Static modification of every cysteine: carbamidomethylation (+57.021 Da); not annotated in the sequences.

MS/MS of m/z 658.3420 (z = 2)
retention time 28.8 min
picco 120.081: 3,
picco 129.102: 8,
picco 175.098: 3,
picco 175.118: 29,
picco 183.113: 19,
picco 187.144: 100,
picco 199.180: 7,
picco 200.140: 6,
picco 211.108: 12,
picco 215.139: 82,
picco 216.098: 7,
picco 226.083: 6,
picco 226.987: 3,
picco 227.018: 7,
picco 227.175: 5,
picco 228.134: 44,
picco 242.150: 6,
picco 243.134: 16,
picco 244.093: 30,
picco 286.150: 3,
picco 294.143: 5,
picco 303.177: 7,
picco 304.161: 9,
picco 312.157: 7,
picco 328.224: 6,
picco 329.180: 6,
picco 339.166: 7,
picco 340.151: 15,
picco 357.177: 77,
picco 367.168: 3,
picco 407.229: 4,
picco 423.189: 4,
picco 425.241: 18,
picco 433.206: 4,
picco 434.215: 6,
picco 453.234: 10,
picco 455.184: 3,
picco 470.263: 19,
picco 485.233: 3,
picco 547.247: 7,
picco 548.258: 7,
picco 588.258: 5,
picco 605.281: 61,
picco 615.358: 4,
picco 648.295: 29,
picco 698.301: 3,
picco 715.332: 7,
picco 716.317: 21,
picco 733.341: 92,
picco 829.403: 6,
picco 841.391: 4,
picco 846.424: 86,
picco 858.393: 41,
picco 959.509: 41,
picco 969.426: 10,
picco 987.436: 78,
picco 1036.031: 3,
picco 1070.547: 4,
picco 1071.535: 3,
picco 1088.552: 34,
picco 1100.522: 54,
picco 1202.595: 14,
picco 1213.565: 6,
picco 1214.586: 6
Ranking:
* INELIQGNMQR (prob. 0.99)
PTMs: none; Elemental formula: C54H94N18O18S; Monoisotopic mass: 1314.6714 Da; Precursor error: -1.5 ppm; Intensity explained: 62%; Taxon: Homo sapiens; Precursor neutral mass: 1314.669 Da
Fragment matches: 175.118 y1 | 199.180 internal-LI-CO | 200.140 a2 | 211.108 b2-NH3 | 215.139 internal-EL-CO | 216.098 internal-NE-CO | 226.083 internal-NE-H2O | 227.175 internal-LI | 228.134 b2 | 242.150 internal-IQ | 243.134 internal-EL | 244.093 internal-NE | 286.150 y2-NH3 | 303.177 y2 | 329.180 a3 | 339.166 b3-H2O | 340.151 b3-NH3 | 357.177 b3 | 434.215 y3 | 453.234 b4-NH3 | 470.263 b4 | 548.258 y4 | 588.258 y5-NH3 | 605.281 y5 | 716.317 y6-NH3 | 733.341 y6 | 829.403 y7-NH3 | 846.424 y7 | 959.509 y8 | 1070.547 y9-H2O | 1088.552 y9 | 1202.595 y10

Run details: Sample from Homo sapiens. Protease used: trypsin. Precursors were fragmented using HCD; instrument: Orbitrap Exploris 480.